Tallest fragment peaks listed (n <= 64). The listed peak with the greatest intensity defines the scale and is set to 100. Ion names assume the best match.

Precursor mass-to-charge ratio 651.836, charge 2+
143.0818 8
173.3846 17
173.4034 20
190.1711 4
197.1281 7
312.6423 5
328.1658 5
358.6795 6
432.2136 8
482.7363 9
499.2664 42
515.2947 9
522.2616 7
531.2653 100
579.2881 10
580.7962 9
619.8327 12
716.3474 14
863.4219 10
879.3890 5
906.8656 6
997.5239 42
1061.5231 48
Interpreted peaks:
  579.29 y5
  716.35 y6
  358.68 y6++
  863.42 y7
  432.21 y7++
  482.74 y8++
  1061.52 y9
  531.27 y9++
  580.80 y10++
  143.08 b2
  515.29 y5-CH4SO
  997.52 y9-CH4SO
  499.27 y9-CH4SO++
  619.83 precursor-CH4SO++
  197.13 internal-VP
Call: AAVPTFHGTVM[Oxidation]R
Assignment confidence: very strong, 99%
Modifications: oxidation on M11
Molecular formula: C57H91N17O16S
Calculated mass: 1301.6550 Da
Matched intensity: 83%
From protein: Leucine-binding protein domain-containing protein (FEAC_01550, A0A0D8FY18)
Position in protein: 263-274
Observed mass: 1301.657 Da
Stretches of unproven order: G8-R12

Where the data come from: The sample derives from Ferrimicrobium acidiphilum DSM 19497. Sample conditions: run type: fraction series; strain: DSM 19497; material: cells; fraction: basic reverse phase fraction 10. Proteins were cut into peptides with trypsin. The spectra come from Orbitrap Fusion, and fragmentation was by HCD.